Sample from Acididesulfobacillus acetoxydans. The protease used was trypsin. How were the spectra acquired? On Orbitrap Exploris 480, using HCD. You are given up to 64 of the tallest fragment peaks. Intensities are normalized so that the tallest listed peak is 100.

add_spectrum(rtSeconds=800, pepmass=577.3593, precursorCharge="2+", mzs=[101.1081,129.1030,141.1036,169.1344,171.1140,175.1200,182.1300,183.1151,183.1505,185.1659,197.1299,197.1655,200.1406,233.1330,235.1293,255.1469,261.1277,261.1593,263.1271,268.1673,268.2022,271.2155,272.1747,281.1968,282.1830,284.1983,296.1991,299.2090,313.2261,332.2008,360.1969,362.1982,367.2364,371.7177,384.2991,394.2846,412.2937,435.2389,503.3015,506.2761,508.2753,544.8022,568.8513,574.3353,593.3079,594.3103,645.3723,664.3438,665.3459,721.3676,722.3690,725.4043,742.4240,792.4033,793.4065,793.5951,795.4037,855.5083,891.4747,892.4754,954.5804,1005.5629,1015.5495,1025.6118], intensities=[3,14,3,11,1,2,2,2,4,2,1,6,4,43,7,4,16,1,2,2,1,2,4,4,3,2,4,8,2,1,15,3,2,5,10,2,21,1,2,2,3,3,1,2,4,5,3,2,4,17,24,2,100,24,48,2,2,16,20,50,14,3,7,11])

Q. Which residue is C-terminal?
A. That is arginine (R).

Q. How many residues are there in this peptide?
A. Peptide length = 12 residues.

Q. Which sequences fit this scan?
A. KAVIPAAGLGTR
Probability: 99%

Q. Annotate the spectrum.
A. 101.1081: a1 | 175.1200: y1 | 182.1300: b2-18 | 183.1151: b2-17 | 200.1406: b2 | 271.2155: a3 | 281.1968: b3-18 | 282.1830: b3-17 | 284.1983: internal AVI | 299.2090: b3 | 371.7177: y8^2 | 384.2991: a4 | 394.2846: b4-18 | 412.2937: b4 | 503.3015: y5 | 568.8513: p-17^2 | 574.3353: y6 | 645.3723: y7 | 725.4043: y8-17 | 742.4240: y8 | 855.5083: y9 | 954.5804: y10 | 1025.6118: y11
Further peaks fit a co-eluting peptide: M[Oxidation]IVAGASAYPR (2+), giving 261.1277: b2 | 272.1747: y2 | 360.1969: b3 | 435.2389: y3 | 506.2761: y4 | 593.3079: y5 | 664.3438: y6 | 721.3676: y7 | 792.4033: y8 | 891.4747: y9